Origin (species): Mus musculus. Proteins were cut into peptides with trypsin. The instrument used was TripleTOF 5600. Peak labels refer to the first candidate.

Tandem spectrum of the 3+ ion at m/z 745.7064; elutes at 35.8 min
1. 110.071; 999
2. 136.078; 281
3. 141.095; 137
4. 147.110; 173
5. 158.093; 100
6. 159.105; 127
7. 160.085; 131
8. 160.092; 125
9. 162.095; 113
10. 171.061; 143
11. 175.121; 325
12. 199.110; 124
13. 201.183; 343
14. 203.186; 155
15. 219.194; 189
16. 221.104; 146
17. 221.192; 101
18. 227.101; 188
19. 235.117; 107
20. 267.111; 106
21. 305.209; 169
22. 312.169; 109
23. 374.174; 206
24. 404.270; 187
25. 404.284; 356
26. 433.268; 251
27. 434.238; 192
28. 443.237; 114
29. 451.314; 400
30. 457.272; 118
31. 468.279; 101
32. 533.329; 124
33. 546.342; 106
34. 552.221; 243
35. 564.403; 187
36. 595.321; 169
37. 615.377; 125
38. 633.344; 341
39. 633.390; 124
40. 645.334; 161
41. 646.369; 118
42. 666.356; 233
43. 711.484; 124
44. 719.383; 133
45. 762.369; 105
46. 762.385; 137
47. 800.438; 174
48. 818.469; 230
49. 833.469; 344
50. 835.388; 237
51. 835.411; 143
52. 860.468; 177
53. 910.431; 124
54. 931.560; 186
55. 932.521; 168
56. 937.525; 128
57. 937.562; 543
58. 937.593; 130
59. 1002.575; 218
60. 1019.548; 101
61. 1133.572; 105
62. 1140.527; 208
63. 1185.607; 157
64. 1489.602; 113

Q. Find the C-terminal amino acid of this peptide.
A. Arginine [R].

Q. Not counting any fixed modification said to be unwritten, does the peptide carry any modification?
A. Yes, it is modified: an iTRAQ 8-plex tag on the N-terminus.

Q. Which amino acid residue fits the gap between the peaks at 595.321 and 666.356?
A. The step is 71.035; alanine (A) has residue mass 71.037 and matches it.

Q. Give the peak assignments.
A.
175.121,y1 +R
595.321,y5
666.356,y6 +A
910.431,y8 +ED
1140.527,y10 +TE
433.268,b2 +(itraq8)-GA
633.390,b4 +IS
833.469,b6 +AE
932.521,b7 +V
158.093,y1-17
615.377,b4-18
136.078,imm(Y)

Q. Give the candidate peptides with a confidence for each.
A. (itraq8)-GAISAEVYTEEDAASYVR [99%]